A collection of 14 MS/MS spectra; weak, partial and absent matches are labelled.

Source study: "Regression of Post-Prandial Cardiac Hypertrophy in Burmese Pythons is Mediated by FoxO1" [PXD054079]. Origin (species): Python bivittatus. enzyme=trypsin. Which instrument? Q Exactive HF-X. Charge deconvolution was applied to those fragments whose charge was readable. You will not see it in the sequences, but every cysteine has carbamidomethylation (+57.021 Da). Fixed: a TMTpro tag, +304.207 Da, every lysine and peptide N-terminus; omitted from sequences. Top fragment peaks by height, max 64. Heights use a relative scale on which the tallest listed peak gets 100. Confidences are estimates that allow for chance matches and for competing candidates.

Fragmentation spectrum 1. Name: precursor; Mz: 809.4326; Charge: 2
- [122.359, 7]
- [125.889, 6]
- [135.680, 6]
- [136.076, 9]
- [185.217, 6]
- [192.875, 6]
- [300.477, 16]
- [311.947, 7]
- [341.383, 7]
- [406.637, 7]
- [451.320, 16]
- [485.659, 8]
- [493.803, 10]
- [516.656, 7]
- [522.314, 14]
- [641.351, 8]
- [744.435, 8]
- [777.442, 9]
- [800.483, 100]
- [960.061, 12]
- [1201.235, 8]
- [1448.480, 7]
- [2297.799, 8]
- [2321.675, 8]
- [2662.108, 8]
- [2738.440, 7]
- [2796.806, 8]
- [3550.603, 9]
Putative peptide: no confident match

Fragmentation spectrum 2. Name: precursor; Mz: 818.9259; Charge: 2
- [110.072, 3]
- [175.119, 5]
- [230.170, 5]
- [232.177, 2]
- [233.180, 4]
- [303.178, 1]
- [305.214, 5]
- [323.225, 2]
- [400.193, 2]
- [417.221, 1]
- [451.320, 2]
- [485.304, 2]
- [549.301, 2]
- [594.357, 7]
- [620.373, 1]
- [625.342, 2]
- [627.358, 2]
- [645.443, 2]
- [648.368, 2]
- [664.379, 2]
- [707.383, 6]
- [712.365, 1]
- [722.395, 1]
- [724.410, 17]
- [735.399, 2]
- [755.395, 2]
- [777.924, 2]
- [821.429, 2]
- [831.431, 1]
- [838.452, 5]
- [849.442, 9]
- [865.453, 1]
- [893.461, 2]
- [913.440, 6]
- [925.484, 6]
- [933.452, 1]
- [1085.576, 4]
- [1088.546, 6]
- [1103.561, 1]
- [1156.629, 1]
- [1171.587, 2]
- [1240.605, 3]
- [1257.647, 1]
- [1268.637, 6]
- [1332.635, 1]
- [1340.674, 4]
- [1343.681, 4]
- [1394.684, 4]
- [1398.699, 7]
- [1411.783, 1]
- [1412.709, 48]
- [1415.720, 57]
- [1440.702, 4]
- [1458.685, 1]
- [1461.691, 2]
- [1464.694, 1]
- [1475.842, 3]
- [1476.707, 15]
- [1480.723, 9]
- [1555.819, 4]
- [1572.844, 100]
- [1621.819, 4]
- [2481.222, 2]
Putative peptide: not identified

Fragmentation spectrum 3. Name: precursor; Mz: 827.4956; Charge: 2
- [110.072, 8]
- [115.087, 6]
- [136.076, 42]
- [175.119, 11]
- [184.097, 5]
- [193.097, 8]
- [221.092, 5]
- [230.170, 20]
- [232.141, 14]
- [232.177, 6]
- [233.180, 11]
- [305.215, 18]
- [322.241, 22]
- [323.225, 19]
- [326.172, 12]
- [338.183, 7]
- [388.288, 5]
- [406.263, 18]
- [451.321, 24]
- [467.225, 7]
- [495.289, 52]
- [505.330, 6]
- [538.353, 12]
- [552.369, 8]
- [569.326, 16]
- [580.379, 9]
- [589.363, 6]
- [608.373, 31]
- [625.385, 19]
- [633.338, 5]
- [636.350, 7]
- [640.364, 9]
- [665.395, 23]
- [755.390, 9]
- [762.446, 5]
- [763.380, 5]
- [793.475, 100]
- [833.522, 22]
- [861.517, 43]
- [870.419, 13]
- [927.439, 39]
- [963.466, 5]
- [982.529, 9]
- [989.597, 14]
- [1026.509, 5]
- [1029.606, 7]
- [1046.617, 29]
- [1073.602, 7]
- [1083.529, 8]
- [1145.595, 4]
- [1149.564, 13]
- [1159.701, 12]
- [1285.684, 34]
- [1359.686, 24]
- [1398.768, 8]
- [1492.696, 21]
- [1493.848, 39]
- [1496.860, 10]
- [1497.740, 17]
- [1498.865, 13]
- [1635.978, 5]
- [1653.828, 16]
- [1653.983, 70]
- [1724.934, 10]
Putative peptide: no peptide assigned

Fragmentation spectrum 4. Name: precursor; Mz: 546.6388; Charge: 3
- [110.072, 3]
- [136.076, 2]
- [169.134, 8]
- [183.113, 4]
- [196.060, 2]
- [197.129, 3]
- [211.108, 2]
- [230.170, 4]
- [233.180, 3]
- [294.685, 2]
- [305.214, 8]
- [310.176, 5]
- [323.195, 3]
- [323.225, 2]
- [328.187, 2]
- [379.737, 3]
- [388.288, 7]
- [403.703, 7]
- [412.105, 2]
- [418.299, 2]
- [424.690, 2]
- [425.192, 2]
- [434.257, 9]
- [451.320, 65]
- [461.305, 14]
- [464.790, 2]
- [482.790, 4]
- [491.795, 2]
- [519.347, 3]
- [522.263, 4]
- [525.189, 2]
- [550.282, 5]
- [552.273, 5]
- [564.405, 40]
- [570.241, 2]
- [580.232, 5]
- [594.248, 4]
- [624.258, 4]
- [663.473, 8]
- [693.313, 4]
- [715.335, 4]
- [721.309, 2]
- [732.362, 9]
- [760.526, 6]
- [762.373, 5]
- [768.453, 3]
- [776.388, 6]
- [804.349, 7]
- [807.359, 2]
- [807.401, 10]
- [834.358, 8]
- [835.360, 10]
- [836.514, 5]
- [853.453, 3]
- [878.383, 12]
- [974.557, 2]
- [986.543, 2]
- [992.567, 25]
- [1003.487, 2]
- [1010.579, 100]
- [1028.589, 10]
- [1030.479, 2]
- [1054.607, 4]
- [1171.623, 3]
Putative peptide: no peptide assigned

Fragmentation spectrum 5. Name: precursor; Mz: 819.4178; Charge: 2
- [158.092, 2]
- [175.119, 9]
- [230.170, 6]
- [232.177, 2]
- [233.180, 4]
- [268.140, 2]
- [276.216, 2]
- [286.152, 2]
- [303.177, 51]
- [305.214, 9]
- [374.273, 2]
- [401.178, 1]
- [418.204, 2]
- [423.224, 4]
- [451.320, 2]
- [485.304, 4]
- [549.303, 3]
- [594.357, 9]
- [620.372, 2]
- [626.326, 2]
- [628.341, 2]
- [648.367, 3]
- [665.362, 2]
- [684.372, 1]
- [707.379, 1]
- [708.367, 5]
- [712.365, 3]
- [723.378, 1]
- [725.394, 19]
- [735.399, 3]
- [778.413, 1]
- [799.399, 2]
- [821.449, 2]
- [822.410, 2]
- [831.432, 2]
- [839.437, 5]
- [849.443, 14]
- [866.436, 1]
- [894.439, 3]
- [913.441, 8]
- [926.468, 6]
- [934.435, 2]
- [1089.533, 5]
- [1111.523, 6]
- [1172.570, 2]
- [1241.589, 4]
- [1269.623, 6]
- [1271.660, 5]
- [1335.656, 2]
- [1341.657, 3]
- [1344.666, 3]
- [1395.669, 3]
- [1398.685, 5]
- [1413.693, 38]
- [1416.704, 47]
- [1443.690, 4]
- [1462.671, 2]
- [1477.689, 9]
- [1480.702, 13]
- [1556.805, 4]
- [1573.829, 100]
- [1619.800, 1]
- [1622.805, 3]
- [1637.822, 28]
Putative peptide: no peptide assigned

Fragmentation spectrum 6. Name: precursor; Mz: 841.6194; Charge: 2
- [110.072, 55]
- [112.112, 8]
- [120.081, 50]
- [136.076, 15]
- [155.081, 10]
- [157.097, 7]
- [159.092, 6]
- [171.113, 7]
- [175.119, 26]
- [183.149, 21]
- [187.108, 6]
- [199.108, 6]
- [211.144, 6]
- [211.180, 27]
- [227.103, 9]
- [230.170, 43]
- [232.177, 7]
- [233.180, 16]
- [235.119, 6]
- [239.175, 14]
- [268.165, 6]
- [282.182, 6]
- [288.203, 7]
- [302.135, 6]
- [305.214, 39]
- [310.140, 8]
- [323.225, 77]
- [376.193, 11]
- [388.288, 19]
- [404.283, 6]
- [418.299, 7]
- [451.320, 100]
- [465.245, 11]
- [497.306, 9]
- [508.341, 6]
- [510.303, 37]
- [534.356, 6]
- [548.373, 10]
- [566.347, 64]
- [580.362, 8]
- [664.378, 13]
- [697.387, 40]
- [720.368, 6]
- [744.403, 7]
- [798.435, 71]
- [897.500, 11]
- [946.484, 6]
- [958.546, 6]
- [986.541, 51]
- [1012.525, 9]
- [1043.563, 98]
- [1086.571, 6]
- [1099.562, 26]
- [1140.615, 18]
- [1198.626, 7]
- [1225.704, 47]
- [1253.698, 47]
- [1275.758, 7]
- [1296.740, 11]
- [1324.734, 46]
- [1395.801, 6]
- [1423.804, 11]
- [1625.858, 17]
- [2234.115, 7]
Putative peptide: none found

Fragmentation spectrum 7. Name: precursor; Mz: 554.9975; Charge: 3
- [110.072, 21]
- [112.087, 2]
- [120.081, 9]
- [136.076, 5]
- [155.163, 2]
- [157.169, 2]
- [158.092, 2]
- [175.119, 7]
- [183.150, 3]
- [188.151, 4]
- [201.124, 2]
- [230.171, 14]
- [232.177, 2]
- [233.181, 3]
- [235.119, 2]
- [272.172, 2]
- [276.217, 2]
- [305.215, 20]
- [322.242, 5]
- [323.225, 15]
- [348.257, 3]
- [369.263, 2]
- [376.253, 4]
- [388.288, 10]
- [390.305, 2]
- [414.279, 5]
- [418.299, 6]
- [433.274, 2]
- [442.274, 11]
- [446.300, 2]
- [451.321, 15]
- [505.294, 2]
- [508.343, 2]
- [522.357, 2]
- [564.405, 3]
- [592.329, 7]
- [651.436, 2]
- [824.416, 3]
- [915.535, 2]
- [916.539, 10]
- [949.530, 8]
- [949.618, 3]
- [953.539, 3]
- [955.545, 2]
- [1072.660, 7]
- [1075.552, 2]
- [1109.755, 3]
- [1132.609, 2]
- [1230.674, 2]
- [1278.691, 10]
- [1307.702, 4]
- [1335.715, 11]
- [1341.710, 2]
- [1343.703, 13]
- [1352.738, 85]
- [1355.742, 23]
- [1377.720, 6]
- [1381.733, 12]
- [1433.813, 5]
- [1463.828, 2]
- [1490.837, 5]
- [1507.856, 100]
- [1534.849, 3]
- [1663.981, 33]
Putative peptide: not identified

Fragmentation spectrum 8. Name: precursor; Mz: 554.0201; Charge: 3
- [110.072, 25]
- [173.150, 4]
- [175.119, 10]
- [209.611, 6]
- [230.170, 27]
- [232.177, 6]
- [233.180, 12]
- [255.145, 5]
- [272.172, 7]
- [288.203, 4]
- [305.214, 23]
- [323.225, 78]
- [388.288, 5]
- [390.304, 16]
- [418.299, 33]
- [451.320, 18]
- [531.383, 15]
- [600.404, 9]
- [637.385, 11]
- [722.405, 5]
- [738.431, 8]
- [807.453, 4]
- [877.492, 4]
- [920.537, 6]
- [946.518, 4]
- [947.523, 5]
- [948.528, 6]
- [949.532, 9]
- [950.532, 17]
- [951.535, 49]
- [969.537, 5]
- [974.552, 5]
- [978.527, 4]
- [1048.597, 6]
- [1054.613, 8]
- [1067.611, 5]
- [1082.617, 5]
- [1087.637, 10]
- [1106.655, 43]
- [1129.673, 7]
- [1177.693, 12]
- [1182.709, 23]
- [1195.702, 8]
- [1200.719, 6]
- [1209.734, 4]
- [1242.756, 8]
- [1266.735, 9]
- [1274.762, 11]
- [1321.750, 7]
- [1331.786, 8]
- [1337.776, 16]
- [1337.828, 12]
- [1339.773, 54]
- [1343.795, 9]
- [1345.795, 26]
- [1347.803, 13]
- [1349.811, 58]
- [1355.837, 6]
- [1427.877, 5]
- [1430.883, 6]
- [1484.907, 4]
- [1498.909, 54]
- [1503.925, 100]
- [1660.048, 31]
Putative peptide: not identified

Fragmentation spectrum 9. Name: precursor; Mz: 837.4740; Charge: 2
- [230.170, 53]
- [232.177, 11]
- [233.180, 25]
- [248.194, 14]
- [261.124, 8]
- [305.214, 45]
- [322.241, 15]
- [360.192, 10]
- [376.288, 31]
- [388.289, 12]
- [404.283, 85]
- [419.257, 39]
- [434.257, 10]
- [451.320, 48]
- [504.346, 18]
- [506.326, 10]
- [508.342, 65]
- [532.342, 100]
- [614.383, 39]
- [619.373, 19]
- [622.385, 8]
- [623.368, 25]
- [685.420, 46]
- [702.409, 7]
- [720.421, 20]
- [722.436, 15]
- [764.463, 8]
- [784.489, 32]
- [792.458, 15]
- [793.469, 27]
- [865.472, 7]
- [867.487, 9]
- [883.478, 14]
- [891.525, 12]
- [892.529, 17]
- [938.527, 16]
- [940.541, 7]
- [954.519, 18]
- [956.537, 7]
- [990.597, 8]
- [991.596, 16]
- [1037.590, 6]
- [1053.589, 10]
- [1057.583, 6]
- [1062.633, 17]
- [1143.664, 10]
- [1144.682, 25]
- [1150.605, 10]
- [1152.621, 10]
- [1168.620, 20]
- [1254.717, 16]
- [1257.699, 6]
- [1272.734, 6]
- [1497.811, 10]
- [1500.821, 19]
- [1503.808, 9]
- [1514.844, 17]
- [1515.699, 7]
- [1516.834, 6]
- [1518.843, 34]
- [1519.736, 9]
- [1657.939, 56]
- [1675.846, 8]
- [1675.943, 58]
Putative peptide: no peptide assigned

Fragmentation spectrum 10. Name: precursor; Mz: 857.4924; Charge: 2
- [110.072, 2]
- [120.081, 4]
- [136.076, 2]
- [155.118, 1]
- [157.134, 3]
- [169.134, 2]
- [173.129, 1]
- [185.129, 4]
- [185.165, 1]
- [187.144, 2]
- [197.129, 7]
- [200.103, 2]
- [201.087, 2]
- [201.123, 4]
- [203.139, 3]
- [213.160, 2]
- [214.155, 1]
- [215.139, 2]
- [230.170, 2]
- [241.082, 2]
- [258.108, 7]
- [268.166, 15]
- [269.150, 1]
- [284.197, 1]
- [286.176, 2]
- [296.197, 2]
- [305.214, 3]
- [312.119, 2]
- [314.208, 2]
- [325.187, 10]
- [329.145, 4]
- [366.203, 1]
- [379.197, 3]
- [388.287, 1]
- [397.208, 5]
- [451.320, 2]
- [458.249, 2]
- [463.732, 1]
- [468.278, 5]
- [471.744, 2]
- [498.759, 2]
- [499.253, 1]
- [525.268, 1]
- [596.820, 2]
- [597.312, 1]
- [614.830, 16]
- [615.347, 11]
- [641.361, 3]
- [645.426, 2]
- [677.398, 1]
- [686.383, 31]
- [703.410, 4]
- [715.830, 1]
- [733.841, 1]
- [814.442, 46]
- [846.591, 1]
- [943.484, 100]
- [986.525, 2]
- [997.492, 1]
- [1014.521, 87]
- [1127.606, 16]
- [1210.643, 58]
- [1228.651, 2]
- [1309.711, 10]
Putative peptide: YFAQEALTVLALA - fairly high, 95%
Ion assignments: {"imm(F)": 120.081, "imm(Y)": 136.076, "int. TV-CO": 173.129, "y2-H2O": 185.129, "int. VL-CO": 185.165, "int. LT-CO": 187.144, "int. LT-H2O": 197.129, "int. AQ": 200.103, "int. EA": 201.087, "int. TV": 201.123, "y2": 203.139, "int. VL": 213.160, "int. LT": 215.139, "int. QE": 258.108, "int. ALT-H2O": 268.166, "int. VLA": 284.197, "int. ALT": 286.176, "int. LTV-H2O": 296.197, "whole tag": 305.214, "int. LTV": 314.208, "int. AQE": 329.145, "b1": 468.278, "b2": 615.347, "b3": 686.383, "b4": 814.442, "b5": 943.484, "a6": 986.525, "b6-NH3": 997.492, "b6": 1014.521, "b7": 1127.606, "b8-H2O": 1210.643, "b8": 1228.651, "b9-H2O": 1309.711}

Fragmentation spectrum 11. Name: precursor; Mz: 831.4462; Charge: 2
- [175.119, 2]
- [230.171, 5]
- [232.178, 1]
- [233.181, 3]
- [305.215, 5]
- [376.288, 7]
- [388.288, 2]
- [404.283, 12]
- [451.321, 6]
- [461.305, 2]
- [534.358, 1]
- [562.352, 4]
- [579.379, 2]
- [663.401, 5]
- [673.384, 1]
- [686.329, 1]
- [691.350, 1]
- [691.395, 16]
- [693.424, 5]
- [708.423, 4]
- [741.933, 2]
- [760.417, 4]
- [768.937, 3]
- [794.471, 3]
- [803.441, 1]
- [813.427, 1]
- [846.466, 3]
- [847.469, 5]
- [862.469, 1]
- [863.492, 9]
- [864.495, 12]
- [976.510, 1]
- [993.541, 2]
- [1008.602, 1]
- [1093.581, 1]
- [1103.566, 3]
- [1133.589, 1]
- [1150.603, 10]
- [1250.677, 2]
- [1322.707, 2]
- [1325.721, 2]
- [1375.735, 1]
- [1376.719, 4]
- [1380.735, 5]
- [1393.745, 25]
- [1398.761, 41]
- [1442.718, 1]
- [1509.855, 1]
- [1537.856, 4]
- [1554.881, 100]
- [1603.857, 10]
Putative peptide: unknown

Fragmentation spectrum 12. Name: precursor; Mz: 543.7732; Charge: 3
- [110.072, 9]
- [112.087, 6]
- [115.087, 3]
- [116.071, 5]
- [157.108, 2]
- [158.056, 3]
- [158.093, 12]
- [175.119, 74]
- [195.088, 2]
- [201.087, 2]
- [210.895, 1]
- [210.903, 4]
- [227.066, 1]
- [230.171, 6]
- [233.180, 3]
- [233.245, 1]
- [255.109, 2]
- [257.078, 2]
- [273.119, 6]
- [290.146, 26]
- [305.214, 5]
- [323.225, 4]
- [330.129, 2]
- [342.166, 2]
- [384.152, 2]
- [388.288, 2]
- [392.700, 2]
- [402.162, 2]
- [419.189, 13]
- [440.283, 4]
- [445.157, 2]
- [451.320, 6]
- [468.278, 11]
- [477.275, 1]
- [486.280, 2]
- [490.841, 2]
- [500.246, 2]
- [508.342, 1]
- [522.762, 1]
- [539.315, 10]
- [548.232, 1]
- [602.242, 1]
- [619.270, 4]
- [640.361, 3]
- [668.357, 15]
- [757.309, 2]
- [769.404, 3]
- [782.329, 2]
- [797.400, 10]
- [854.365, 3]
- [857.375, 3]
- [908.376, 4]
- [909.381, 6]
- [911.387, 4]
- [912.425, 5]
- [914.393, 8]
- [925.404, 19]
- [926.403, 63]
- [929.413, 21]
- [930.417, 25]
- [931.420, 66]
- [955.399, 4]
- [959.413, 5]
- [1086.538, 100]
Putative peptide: no peptide assigned

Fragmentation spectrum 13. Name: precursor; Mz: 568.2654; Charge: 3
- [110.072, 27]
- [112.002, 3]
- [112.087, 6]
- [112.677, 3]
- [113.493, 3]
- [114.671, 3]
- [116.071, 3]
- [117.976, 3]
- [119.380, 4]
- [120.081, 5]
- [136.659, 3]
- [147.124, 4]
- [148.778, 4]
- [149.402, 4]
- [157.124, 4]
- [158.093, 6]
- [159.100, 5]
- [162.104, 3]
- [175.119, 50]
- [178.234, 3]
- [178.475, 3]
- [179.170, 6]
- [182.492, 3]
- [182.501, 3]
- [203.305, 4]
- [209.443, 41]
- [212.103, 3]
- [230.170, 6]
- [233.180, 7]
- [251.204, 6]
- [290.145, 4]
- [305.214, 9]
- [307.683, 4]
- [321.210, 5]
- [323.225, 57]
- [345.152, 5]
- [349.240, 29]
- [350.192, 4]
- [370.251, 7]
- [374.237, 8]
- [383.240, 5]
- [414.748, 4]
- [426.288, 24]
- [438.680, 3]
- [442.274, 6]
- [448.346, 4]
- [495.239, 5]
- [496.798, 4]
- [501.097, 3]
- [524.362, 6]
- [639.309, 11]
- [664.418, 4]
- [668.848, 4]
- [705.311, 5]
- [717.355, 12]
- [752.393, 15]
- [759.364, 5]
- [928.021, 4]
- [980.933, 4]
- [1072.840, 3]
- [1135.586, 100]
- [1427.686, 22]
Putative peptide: not identified

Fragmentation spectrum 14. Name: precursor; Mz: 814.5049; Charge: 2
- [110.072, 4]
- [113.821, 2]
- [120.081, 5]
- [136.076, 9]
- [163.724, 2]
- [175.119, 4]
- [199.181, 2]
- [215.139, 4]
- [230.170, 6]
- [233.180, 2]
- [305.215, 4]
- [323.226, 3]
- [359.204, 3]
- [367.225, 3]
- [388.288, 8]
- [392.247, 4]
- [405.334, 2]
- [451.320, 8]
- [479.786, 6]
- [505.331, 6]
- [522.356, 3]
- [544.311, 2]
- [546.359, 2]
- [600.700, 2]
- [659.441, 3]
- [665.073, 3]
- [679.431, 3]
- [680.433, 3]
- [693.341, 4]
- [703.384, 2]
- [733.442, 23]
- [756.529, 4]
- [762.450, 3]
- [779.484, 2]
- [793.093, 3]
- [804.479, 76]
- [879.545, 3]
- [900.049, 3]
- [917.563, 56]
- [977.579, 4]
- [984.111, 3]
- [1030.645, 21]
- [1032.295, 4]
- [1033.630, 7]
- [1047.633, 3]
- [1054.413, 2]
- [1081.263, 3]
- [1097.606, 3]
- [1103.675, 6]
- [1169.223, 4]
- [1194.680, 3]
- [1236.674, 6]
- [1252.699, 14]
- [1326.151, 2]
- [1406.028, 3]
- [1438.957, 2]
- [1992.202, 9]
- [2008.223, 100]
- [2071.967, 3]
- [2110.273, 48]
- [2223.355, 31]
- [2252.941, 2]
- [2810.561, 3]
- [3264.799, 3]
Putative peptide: unidentified